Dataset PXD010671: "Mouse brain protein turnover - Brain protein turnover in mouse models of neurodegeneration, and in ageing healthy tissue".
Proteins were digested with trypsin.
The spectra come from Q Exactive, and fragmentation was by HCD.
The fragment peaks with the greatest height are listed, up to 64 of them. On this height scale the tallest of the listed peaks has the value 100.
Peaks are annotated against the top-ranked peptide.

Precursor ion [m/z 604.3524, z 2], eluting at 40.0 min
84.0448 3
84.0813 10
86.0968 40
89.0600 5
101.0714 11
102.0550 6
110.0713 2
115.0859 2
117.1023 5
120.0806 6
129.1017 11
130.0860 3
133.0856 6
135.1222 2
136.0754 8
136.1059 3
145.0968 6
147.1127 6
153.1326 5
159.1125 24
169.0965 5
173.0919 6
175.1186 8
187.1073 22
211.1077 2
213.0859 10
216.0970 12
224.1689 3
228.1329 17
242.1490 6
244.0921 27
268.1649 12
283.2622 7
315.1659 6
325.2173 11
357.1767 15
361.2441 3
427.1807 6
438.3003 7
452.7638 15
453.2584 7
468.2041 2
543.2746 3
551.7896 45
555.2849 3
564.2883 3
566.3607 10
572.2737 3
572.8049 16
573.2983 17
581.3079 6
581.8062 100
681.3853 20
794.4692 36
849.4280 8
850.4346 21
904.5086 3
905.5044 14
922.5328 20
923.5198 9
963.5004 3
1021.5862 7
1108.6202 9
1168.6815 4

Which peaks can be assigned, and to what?
84.0448 immonium Q-NH3, 86.0968 immonium L/I, 101.0714 immonium Q, 135.1222 y1-H2O, 136.1059 y1-NH3, 153.1326 y1, 159.1125 a2, 169.0965 b2-H2O, 187.1073 b2, 224.1689 y2, 268.1649 b3-H2O, 315.1659 int. SVQ, 325.2173 y3, 357.1767 int. QLD, 438.3003 y4, 452.7638 y8-H2O++, 453.2584 y8-NH3++, 566.3607 y5, 681.3853 y6, 794.4692 y7, 904.5086 y8-H2O, 905.5044 y8-NH3, 922.5328 y8, 1021.5862 y9, 1108.6202 y10

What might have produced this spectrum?
VSVQLDQLTAK(+6), 0.99

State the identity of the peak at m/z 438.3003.
m/z 438.3003 is y4: the last 4 residues (LTAK), charge 1+.

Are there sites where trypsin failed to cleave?
Count: 0.